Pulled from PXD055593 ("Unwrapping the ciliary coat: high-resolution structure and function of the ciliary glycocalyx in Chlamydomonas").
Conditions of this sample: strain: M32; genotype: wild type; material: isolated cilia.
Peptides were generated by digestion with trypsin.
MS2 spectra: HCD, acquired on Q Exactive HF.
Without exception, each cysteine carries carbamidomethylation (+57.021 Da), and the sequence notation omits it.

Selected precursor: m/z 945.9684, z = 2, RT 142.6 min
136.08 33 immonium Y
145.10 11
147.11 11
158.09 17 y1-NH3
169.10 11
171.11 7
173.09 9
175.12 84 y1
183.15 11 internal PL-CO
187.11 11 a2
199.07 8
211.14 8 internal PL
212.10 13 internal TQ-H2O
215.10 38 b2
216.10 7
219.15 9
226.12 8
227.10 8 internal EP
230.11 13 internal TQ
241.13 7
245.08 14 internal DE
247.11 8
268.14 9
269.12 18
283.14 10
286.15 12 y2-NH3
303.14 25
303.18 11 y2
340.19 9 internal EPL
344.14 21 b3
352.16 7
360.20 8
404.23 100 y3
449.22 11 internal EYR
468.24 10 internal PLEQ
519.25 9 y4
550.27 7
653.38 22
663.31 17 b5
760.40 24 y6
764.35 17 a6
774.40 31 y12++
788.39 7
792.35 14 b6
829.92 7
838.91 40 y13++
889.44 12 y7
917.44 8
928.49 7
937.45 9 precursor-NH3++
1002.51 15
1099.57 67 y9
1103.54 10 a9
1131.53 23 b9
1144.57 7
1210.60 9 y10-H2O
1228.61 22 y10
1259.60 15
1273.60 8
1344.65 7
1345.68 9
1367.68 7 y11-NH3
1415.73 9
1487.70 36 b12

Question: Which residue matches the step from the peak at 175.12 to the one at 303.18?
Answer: With a residue mass of 128.06, glutamine (Q) matches the gap of 128.06.

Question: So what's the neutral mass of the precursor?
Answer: 1889.922 Da, from (m/z − 1.00728) × 2.

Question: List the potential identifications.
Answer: VDEYREPLEQLDTQR (confidence 99%)

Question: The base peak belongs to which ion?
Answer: That peak, m/z 404.23, is y3: the last 3 residues (TQR), charge 1+.

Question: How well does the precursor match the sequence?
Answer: Theoretical m/z 945.9632; mass error +5.5 ppm.

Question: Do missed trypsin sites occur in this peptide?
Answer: Missed cleavage count: 1; located after R5.

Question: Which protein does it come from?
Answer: Uncharacterized protein (CHLRE_11g467582v5, A0A2K3D7C7), residues 141 to 155.